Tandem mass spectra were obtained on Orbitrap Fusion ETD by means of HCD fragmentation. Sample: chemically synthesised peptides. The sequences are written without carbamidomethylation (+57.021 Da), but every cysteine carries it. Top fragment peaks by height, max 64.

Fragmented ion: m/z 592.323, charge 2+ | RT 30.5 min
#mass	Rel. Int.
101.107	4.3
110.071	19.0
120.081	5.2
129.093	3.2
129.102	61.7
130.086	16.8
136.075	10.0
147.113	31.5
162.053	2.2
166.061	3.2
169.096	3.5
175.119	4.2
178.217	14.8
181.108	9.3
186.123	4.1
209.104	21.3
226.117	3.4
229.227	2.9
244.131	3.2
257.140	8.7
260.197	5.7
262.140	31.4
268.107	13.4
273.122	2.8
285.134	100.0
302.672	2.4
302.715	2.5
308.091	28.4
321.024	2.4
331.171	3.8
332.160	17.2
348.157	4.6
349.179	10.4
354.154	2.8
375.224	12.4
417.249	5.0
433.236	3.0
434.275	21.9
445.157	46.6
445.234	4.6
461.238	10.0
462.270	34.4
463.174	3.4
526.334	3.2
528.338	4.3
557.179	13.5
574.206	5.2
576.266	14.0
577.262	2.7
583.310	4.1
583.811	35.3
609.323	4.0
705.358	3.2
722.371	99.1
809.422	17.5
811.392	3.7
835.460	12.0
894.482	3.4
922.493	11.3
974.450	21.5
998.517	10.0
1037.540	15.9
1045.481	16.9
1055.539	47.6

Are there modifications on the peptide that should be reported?
No, none to report.

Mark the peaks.
101.107 (a1), 129.102 (y1-H2O), 130.086 (y1-NH3), 136.075 (imm(Y)), 147.113 (y1), 169.096 (b2-NH3), 186.123 (b2), 244.131 (y2-H2O), 262.140 (y2), 331.171 (b3-H2O), 332.160 (b3-NH3), 348.157 (internal PSY), 375.224 (y3), 434.275 (a4), 461.238 (internal YIPS), 462.270 (b4), 576.266 (internal PSYLD), 583.310 (p-H2O^2), 583.811 (p-NH3^2), 722.371 (y6), 809.422 (b7), 835.460 (y7), 922.493 (b8), 998.517 (y8), 1037.540 (b9), 1055.539 (y9)

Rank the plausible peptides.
{"KGYIPSYLDK": "near certain"}

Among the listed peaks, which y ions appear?
y1, y2, y3, y6, y7, y8 and y9.